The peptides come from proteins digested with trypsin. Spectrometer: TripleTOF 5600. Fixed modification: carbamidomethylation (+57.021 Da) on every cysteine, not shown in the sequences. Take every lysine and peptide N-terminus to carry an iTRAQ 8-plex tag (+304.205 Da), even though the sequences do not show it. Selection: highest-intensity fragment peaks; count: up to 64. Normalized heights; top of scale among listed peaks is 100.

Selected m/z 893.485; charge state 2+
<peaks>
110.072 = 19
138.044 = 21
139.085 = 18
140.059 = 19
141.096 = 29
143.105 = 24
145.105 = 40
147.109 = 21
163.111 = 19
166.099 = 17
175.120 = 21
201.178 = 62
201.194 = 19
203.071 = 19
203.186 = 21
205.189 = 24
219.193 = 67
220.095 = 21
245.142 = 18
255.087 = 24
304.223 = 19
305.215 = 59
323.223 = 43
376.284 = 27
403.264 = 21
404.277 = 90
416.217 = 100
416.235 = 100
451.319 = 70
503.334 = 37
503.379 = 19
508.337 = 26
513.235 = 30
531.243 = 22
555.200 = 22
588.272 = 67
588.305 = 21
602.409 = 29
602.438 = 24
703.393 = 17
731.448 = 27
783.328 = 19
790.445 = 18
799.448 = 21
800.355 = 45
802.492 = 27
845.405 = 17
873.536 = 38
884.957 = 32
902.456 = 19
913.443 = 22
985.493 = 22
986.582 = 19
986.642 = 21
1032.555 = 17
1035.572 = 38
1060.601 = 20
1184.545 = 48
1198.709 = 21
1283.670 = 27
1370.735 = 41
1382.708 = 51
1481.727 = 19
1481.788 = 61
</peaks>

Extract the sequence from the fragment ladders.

The precursor has m/z 893.485 and charge 2+, which gives a neutral mass of 1784.955 Da.

y ladder, read from the C-terminal end, beginning with water plus a proton (19.018):
y1 175.120: +156.102 = R
y 416.217: +241.097 = an unassigned stretch
y 531.243: +115.026 = a mass that would fit D
y 588.272: +57.029 = G
y 800.355: +212.083 = possibly D + P
y 913.443: +113.088 = L/I
y 1184.545: +271.102 = an unassigned stretch
Gap between the last y ion and the whole peptide (MH+): 601.42 = an unassigned stretch

We read the b series from the N-terminus, starting from a proton (1.007):
b1 404.277: +403.270 = V with the terminal +304.21
b3 602.409: +198.132 = a mass that would fit V + V
b4 731.448: +129.039 = E
b5 802.492: +71.044 = A
b6 873.536: +71.044 = A
b 1198.709: +325.173 = an unassigned stretch

Result: V<gap 198.132>EAAL<gap 212.083>G<gap 115.026><gap 241.097>R, incomplete where a mass is shown. Read L as L or I.

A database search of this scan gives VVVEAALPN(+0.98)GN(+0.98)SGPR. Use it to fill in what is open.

VV weighs 198.137, for the gap of 198.132.
PN(+0.98) weighs 212.080, for the gap of 212.083.
N(+0.98) weighs 115.027, for the gap of 115.026.
SGP weighs 241.106, for the gap of 241.097.
The whole peptide comes to 1784.958 Da, against 1784.955 measured.

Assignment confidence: 99%
Marked peaks: y1+ = 175.120, y4+ = 416.217, y5+ = 531.243, y6+ = 588.272, y8+ = 800.355, y9+ = 913.443, y12+ = 1184.545, y14+ = 1382.708, b1+ = 404.277, b3+ = 602.409, b4+ = 731.448, b5+ = 802.492, b6+ = 873.536, b9+ = 1198.709, b11+ = 1370.735, y5-H2O+ = 513.235, y8-NH3+ = 783.328, a1+ = 376.284, precursor-NH3++ = 884.957